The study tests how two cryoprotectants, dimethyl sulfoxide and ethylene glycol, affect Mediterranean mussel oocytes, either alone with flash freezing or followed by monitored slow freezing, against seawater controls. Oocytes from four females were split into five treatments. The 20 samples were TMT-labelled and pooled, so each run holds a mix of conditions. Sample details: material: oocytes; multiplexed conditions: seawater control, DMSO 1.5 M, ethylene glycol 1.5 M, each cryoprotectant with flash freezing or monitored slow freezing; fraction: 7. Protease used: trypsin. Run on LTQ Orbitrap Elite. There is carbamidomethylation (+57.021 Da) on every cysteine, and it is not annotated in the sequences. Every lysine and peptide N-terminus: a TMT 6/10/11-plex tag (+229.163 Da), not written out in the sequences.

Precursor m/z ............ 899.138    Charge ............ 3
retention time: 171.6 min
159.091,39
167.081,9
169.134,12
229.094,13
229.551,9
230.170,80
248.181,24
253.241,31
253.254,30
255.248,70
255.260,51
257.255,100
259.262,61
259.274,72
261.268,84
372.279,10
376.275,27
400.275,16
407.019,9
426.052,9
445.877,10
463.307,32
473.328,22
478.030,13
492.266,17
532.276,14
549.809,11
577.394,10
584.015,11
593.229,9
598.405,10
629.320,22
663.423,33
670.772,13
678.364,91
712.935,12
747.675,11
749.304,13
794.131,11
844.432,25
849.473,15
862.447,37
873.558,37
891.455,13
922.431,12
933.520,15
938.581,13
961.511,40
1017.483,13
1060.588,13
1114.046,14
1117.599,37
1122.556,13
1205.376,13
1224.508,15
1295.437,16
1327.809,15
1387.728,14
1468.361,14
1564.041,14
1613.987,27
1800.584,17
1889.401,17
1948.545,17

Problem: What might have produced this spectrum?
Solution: {"GIYDPSVVGWNNMCPLSISK": "99%"}

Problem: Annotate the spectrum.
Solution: b4 = 678.36; tag ion = 230.17; b7 = 961.51; imm(W) = 159.09; y6 = 873.56; b9 = 1117.60; b6 = 862.45; y4 = 663.42; y2 = 463.31; y1 = 376.28; b6-H2O = 844.43; b2 = 400.28; a7 = 933.52; b8 = 1060.59; a2 = 372.28

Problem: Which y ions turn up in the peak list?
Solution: y1, y2, y4 and y6.

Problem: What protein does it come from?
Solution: SAP domain-containing protein (MGAL_10B004716, A0A8B6E8K0), residues 1957 to 1976; the same sequence is also encoded elsewhere (other genes: 1).

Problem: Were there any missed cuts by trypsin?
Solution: Count: 0.

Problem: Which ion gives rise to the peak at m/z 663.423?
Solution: Ion: y4. m/z: 663.423. Corresponds to the last 4 residues (SISK), charge 1+.